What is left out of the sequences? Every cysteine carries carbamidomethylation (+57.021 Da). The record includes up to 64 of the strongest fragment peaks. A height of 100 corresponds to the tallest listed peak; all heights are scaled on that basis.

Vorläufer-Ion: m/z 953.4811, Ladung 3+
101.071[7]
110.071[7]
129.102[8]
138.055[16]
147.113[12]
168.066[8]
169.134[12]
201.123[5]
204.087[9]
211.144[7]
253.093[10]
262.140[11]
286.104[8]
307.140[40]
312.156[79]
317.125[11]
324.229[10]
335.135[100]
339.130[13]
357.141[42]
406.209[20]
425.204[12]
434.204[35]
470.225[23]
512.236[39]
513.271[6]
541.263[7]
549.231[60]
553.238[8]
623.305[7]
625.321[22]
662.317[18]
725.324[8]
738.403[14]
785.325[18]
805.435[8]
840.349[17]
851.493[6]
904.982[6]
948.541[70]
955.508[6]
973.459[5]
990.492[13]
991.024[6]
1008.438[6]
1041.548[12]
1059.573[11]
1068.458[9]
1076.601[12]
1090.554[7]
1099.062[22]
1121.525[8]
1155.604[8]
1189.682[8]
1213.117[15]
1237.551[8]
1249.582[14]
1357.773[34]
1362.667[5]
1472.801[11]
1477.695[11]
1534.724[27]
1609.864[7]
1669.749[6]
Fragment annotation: no ion series assigned
Top hit: unidentified
Observed mass: 2857.421 Da

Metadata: Sample species: Mus musculus. Sample details: material: blood plasma. Protease: trypsin. Fragmentation was carried out by HCD.